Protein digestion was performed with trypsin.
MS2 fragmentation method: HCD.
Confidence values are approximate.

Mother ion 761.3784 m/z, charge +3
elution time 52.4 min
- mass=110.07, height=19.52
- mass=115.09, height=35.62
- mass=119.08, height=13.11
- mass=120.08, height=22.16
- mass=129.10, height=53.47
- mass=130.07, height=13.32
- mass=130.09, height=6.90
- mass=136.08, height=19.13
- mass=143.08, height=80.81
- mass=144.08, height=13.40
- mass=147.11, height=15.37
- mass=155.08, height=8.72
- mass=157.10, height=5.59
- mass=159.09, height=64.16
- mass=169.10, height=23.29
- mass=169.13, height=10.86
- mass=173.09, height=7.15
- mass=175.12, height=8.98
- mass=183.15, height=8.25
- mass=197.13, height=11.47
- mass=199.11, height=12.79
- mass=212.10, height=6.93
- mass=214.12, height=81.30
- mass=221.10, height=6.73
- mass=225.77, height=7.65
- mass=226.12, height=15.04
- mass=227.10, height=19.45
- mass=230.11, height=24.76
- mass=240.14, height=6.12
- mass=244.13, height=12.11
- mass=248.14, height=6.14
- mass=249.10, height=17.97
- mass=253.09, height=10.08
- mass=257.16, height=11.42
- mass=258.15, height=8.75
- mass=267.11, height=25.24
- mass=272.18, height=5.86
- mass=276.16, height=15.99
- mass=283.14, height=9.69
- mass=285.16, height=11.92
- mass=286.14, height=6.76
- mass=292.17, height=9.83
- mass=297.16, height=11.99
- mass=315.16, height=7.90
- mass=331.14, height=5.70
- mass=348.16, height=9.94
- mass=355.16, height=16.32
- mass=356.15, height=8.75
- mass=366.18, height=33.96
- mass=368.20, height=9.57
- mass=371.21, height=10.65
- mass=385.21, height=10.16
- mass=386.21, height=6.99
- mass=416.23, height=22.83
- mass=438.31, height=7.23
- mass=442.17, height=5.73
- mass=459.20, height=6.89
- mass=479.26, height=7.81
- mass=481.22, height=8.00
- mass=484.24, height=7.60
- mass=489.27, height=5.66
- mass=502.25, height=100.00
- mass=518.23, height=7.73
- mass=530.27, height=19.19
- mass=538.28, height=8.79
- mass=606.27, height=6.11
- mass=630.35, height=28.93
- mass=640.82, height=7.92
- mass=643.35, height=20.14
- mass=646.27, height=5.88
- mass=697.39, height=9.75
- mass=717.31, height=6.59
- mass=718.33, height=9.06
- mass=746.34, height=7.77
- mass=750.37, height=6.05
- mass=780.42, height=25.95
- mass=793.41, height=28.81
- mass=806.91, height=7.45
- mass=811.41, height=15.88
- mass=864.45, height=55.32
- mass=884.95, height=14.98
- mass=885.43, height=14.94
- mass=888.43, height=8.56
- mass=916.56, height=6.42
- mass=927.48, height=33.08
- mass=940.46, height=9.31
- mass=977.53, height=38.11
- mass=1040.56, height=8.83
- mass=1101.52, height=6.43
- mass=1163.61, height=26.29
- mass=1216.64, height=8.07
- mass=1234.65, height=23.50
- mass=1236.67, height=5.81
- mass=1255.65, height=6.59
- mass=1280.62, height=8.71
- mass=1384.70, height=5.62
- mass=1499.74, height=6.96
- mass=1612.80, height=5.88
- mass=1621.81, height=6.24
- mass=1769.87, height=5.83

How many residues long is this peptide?
Length: 21 residues.

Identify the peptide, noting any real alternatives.
AAAATQFGSGWAWLAYKPEEK
Match probability: 0.99

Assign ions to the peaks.
147.11 y1
276.16 y2
502.25 y4
630.35 y5
793.41 y6
864.45 y7
977.53 y8
489.27 y8²⁺
1163.61 y9
1234.65 y10
1621.81 y14
811.41 y14²⁺
884.95 y15²⁺
143.08 b2
214.12 b3
386.21 b5
129.10 y1-H2O
130.09 y1-NH3
484.24 y4-H2O
1216.64 y10-H2O
940.46 y16-NH3²⁺
368.20 b5-H2O
1101.52 b12-H2O
115.09 a2
155.08 AT-H2O internal
173.09 AT internal
199.11 PE-CO internal
212.10 TQ-H2O internal
226.12 AAT-H2O internal
227.10 PE internal
230.11 TQ internal
244.13 AAT internal
292.17 YK internal
315.16 AAAT internal
331.14 SGW internal
356.15 PEE internal
371.21 AWL internal
120.08 immonium F
136.08 immonium Y
159.09 immonium W

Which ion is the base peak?
At m/z 502.25 the ion is y4, which denotes the last 4 residues (PEEK), charge 1+.

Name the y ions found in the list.
y1, y2, y4, y5, y6, y7, y8, y9, y10, y14 and y15.

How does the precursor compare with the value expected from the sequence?
Using the theoretical m/z of 761.3795, one obtains an error of -1.5 ppm.